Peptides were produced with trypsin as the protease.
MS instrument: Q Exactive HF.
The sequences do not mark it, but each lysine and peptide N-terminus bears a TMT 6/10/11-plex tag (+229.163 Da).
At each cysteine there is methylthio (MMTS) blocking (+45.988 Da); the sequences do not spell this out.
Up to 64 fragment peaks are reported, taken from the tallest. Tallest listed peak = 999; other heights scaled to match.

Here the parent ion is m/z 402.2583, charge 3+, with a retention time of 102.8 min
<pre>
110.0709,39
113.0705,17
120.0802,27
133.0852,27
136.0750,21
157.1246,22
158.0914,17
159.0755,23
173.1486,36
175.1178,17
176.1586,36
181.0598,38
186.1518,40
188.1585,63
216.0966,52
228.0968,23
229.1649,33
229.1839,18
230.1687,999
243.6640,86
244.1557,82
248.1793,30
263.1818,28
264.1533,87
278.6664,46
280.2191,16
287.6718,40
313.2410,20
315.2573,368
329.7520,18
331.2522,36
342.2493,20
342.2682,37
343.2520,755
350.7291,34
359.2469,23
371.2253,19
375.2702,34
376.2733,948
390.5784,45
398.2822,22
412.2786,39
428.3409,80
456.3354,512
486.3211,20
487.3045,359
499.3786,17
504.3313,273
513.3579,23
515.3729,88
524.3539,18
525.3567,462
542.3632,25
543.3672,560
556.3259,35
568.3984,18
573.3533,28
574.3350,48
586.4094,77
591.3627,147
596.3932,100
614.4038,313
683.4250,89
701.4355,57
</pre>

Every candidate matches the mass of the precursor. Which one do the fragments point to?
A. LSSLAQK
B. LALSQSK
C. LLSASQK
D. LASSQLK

Choice C (LLSASQK).

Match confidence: 99%
What each peak is: 376.2733 y1, 504.3313 y2, 591.3627 y3, 343.2520 b1, 456.3354 b2, 543.3672 b3, 614.4038 b4, 701.4355 b5, 359.2469 y1-NH3, 486.3211 y2-H2O, 487.3045 y2-NH3, 244.1557 y2-NH3++, 573.3533 y3-H2O, 574.3350 y3-NH3, 287.6718 y3-NH3++, 525.3567 b3-H2O, 596.3932 b4-H2O, 683.4250 b5-H2O, 315.2573 a1, 428.3409 a2, 515.3729 a3, 586.4094 a4, 159.0755 int(SA), 216.0966 int(SQ), 230.1687 intact tag